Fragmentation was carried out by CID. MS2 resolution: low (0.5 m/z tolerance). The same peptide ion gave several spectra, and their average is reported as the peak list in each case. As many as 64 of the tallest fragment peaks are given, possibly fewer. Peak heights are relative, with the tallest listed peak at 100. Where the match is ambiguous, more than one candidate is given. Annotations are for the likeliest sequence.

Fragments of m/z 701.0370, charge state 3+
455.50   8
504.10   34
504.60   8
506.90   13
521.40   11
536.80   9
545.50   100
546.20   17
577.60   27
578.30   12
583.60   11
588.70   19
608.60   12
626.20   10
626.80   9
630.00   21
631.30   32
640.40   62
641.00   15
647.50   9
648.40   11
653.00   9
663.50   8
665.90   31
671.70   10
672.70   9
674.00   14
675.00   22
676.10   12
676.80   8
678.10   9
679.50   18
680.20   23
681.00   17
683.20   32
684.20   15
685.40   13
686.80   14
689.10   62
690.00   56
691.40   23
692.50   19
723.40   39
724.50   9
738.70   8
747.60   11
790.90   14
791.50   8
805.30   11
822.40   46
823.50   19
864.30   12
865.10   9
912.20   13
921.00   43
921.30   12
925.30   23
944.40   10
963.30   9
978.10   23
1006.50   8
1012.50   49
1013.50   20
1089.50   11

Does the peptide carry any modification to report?
No, none to report.

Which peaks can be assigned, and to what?
y4 at 521.40 | y6 +DS at 723.40 | y7 +V at 822.40 | y10 +PGI at 1089.50 | y10++ at 545.50 | y11++ +S at 588.70 | b5 at 578.30 | b9 at 1012.50 | b9++ at 506.90 | b12++ +PGI at 640.40 | b14++ +VD at 747.60 | b15++ +S at 790.90 | b17++ +FL at 921.00 | b18++ +N at 978.10 | b12-H2O++ at 631.30 | y6 isotope at 724.50 | y7 isotope at 823.50 | b9 isotope at 1013.50

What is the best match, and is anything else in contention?
VIDHIEFASPGIVDSFLNK, 99%

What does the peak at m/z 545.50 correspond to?
The identity of the m/z 545.50 peak is y10++: the last 10 residues (PGIVDSFLNK), charge 2+.

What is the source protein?
Nuclear protein localization protein 4 (npl4, Q9P780), residues 238 to 256.

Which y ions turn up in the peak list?
y4, y6, y7, y10 and y11.

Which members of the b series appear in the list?
b5, b9, b12, b14, b15, b17 and b18.